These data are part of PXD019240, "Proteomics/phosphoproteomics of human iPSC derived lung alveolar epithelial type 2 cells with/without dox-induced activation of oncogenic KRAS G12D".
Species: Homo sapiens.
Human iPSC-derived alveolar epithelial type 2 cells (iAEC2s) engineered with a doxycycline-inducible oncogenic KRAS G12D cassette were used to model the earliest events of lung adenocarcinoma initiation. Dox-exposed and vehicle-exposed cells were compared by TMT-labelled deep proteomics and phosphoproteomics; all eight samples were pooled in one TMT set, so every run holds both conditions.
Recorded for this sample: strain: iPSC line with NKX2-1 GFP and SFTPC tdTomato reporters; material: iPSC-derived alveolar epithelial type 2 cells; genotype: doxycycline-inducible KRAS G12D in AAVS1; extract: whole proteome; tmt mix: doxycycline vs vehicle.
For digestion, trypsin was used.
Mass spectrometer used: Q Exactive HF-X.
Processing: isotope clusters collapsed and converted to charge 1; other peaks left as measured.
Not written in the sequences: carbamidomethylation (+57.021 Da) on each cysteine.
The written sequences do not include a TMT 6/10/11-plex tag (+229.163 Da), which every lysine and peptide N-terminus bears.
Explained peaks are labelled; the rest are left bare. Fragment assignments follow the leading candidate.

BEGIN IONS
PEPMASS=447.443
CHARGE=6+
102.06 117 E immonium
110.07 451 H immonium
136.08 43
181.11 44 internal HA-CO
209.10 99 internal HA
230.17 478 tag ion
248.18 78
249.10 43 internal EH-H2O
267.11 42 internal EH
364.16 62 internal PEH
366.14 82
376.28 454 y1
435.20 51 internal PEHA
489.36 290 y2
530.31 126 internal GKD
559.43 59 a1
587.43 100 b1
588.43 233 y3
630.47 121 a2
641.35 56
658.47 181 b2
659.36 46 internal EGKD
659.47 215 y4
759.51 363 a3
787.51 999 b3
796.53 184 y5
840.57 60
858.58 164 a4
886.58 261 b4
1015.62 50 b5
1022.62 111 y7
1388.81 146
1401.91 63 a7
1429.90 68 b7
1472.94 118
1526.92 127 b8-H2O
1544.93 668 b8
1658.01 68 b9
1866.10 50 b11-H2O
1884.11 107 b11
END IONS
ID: KAEVEGKDLPEHAVLK
Est. probability: 0.99
Mods: only the fixed ones | Share of listed intensity explained: 92% | Bonds covered: 13 of 15 | Protein: Heterogeneous nuclear ribonucleoprotein U (HNRNPU, Q00839) | Location: 620-635 | Residues the ladder does not order: G6-K7, P10-E11